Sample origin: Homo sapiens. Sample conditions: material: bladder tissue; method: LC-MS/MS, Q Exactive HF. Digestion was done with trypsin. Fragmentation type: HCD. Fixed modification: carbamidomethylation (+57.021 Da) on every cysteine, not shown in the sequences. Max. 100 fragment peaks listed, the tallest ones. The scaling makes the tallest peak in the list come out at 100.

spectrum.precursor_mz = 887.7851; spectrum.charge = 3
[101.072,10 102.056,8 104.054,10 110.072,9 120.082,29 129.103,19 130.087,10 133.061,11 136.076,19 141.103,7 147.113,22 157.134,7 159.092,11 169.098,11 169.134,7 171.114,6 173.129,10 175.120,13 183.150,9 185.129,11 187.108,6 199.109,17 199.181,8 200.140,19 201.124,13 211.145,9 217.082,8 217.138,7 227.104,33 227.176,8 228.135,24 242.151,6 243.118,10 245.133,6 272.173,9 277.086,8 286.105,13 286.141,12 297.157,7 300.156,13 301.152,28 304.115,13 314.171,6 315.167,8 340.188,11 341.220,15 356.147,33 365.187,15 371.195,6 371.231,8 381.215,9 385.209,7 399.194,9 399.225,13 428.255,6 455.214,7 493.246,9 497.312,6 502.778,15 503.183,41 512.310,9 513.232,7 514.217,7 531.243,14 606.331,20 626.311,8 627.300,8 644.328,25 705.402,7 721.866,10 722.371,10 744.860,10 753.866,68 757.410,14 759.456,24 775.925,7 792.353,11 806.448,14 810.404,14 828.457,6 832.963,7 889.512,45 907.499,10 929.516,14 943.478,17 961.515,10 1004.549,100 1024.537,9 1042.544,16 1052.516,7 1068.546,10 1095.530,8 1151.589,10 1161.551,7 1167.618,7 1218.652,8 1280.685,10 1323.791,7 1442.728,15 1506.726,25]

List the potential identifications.
TDSINILADVLPEEM(ox)PTTVLQSMK (almost certain)

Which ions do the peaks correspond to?
  101.072 imm. Q
  102.056 imm. E
  104.054 imm. M
  129.103 y1-H2O
  130.087 y1-NH3
  147.113 y1
  217.082 b2
  286.105 b3-H2O
  286.141 internal-ADV
  297.157 internal-SIN-H2O
  300.156 internal-LAD
  304.115 b3
  315.167 internal-SIN
  340.188 internal-LPE
  341.220 internal-INI
  356.147 internal-PEE
  365.187 y3
  399.225 internal-LADV
  428.255 internal-SINI
  493.246 y4
  502.778 y9++
  503.183 internal-PEEM(ox)
  512.310 internal-PTTVL
  513.232 b5-H2O
  514.217 b5-NH3
  531.243 b5
  606.331 y5
  626.311 b6-H2O
  627.300 b6-NH3
  644.328 b6
  705.402 y6
  721.866 y13-CH4SO++
  722.371 y13-CH4SO++ M+1
  744.860 y13-H2O++
  753.866 y13++
  757.410 b7
  806.448 y7
  810.404 y14++
  828.457 b8
  907.499 y8
  943.478 b9
  1004.549 y9
  1024.537 b10-H2O
  1042.544 b10
  1151.589 y10
  1442.728 y13-CH4SO
  1506.726 y13

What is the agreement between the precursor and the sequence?
We calculate m/z 887.7836, so the error is +1.7 ppm.

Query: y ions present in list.
y1, y3, y4, y5, y6, y7, y8, y9, y10, y13 and y14.

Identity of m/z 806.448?
m/z 806.448 = y7; the last 7 residues (TVLQSMK), charge 1+.